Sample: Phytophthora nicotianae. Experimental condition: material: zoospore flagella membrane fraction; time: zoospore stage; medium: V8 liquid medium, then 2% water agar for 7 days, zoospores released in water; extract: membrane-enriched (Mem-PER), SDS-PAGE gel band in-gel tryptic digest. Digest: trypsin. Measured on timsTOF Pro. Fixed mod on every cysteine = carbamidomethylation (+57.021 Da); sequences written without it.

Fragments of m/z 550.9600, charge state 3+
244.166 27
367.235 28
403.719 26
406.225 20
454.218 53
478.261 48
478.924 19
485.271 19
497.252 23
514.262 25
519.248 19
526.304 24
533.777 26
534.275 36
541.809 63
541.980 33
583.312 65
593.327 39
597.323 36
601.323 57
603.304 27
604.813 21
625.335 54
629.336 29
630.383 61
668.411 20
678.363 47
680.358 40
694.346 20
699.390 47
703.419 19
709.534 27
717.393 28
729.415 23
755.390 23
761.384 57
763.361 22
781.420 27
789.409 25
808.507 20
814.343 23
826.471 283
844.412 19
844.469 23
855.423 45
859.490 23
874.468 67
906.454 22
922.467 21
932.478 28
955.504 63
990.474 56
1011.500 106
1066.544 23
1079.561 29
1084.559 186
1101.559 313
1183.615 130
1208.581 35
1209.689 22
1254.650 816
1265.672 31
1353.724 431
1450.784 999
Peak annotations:
| m/z | ion |
|---|---|
| 244.17 | y2 +PK |
| 601.32 | y5 +VEE |
| 729.42 | y6 +K |
| 826.47 | y7 +P |
| 955.50 | y8 +E |
| 478.26 | y8++ |
| 1084.56 | y9 +E |
| 1183.62 | y10 +V |
| 1254.65 | y11 +A |
| 1353.72 | y12 +V |
| 1450.78 | y13 +P |
| 922.47 | b9 |
| 583.31 | y5-H2O |
| 1066.54 | y9-H2O |
| 533.78 | y9-H2O++ |
| 534.28 | y9-NH3++ |
| 717.39 | y13-NH3++ |
| 781.42 | y14-H2O++ |
| 367.24 | int(PVAV) |
Match: AEPVAVEEPKVEEPK
Assignment confidence: very high, 99%
Formula: C73H119N17O26
Theoretical neutral mass: 1649.8512 Da
Backbone bonds with an ion: 10 of 14
Residues whose order the peaks leave open: A1-E2, V11-E13, P14-K15